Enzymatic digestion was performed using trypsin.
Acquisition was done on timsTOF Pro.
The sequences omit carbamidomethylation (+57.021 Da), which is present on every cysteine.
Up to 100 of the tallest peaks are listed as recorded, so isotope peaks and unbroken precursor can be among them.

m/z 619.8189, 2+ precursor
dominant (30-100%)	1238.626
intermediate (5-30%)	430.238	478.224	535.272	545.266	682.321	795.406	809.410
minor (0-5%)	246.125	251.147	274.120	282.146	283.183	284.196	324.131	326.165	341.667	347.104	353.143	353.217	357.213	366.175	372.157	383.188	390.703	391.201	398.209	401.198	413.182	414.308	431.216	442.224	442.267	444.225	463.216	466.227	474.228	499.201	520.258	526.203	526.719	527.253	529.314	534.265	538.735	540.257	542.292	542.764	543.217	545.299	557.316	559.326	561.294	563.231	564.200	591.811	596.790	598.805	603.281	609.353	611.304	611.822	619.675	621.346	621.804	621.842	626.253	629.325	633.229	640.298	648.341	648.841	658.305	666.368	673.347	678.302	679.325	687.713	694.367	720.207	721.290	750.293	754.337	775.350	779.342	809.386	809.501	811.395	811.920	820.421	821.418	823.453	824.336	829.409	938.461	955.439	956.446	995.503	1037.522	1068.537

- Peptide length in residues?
  Peptide length = 11 residues.

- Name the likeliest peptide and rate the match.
  GLLCLHDPASR [very high]

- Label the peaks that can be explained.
  284.196 = b(3), 341.667 = y(6)(2+), 366.175 = int. LHD, 398.209 = y(7)(2+), 430.238 = y(4), 444.225 = b(4), 478.224 = y(8)(2+), 526.203 = int. CLHD, 527.253 = y(5)-H2O, 529.314 = a(5), 545.266 = y(5), 557.316 = b(5), 611.304 = parent-NH3(2+), 682.321 = y(6), 694.367 = b(6), 795.406 = y(7), 809.386 = b(7), 955.439 = y(8), 956.446 = y(8) isotope, 1068.537 = y(9), 1238.626 = parent
Likely co-fragmented peptide: TTVEFTGESLR (2+, m/z 620.32): 561.294 = y(5), 679.325 = b(6), 809.410 = y(7), 938.461 = y(8), 1037.522 = y(9)